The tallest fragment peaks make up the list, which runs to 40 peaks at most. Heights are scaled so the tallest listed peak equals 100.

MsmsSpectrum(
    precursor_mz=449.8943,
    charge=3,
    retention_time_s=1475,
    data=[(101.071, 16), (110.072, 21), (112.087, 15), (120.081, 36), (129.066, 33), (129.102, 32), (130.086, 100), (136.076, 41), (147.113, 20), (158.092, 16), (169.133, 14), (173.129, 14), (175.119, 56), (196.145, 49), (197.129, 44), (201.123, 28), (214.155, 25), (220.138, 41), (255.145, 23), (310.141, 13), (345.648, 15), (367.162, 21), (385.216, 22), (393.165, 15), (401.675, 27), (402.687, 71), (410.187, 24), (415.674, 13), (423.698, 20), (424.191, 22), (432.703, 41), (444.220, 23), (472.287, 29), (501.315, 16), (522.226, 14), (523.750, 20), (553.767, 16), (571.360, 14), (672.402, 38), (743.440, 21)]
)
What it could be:
1. QILEPNNVNLR + a calcium ion in place of two protons (+37.947 Da) (site open): uncertain, 40%
Fragment assignments: 101.07 -> a1; 112.09 -> immonium R-NH3; 158.09 -> y1-NH3; 175.12 -> y1; 214.16 -> a2; 385.22 -> y3-NH3; 444.22 -> prec-NH3+++; 501.32 -> y4; 522.23 -> b4; 553.77 -> y9++

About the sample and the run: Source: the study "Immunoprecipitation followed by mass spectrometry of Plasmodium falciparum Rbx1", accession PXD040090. Material from Plasmodium falciparum 3D7 was analysed. Conditions of this sample: genotype: episomal PfRbx1-myc expression; treatment: Myc-Trap immunoprecipitation; extract: anti-Myc immunoprecipitate eluate. For digestion, trypsin was used. Recorded with HCD fragmentation (instrument: Q Exactive HF).